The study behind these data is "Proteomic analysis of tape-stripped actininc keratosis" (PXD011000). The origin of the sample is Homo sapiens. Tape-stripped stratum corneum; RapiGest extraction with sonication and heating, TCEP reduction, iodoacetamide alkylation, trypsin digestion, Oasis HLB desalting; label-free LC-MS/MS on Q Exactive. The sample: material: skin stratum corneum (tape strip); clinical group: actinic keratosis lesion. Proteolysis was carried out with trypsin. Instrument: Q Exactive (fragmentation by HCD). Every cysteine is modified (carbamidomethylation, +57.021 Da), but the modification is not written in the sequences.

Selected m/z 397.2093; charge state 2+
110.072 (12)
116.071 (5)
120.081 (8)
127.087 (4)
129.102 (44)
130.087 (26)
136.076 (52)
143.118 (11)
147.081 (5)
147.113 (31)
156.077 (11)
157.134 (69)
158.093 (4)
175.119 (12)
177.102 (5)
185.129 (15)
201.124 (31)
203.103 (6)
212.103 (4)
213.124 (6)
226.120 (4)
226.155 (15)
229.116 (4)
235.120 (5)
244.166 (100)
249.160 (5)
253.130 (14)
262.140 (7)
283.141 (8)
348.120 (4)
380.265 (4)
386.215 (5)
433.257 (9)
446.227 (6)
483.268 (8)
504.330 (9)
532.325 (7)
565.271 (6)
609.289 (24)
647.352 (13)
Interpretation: ALYSDPK
Conf.: 95%
Other contenders: none
Modifications: none | Formula: C36H56N8O12 | Theoretical neutral mass: 792.4018 Da | Precursor mass error: +2.9 ppm | Protein: Retinoid-inducible serine carboxypeptidase (SCPEP1, Q9HB40) | Position in protein: 401-407 | Observed mass: 792.404 Da
Peak identities: 147.113 = y1 +K; 244.166 = y2 +P; 446.227 = y4 +SD; 609.289 = y5 +Y; 185.129 = b2 +AL; 129.102 = y1-18; 130.087 = y1-17; 226.155 = y2-18; 157.134 = a2; 136.076 = imm(Y)